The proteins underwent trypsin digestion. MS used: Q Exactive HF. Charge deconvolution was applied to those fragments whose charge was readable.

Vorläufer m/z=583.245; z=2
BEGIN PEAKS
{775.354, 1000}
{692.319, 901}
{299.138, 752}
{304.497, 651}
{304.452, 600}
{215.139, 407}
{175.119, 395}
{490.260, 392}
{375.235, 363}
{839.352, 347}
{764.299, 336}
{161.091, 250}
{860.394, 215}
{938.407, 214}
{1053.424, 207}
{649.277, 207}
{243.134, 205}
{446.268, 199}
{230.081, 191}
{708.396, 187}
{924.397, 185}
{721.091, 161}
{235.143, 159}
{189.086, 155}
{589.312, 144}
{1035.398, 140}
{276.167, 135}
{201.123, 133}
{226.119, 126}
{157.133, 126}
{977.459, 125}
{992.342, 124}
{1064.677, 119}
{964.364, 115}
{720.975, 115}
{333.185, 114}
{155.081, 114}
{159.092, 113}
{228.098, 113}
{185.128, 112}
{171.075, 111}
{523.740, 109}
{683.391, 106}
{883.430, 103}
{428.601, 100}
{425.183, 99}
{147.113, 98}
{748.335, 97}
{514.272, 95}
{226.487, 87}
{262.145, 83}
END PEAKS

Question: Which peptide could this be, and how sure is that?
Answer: YYM[+15.9949]SDDISR
Match confidence: confident

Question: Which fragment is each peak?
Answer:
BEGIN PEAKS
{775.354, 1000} y7-CH4SO+
{692.319, 901} y6+
{299.138, 752} a2+
{304.497, 651} ?
{304.452, 600} ?
{215.139, 407} ?
{175.119, 395} y1+
{490.260, 392} y4+
{375.235, 363} y3+
{839.352, 347} y7+
{764.299, 336} ?
{161.091, 250} ?
{860.394, 215} ?
{938.407, 214} ?
{1053.424, 207} ?
{649.277, 207} ?
{243.134, 205} ?
{446.268, 199} ?
{230.081, 191} ?
{708.396, 187} ?
{924.397, 185} ?
{721.091, 161} ?
{235.143, 159} ?
{189.086, 155} ?
{589.312, 144} ?
{1035.398, 140} ?
{276.167, 135} ?
{201.123, 133} ?
{226.119, 126} ?
{157.133, 126} ?
{977.459, 125} ?
{992.342, 124} ?
{1064.677, 119} ?
{964.364, 115} ?
{720.975, 115} ?
{333.185, 114} ?
{155.081, 114} ?
{159.092, 113} ?
{228.098, 113} ?
{185.128, 112} ?
{171.075, 111} ?
{523.740, 109} ?
{683.391, 106} ?
{883.430, 103} ?
{428.601, 100} ?
{425.183, 99} ?
{147.113, 98} ?
{748.335, 97} ?
{514.272, 95} ?
{226.487, 87} ?
{262.145, 83} ?
END PEAKS

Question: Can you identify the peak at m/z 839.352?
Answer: The ion at m/z 839.352 is y7+, corresponding to the last 7 residues (MSDDISR), charge 1+.

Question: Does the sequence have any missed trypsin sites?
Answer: The peptide contains none.

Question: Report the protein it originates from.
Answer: Transcriptional regulator ATRX (ATRX, P46100), residues 203 to 211.

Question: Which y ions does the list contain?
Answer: y1, y3, y4, y6 and y7.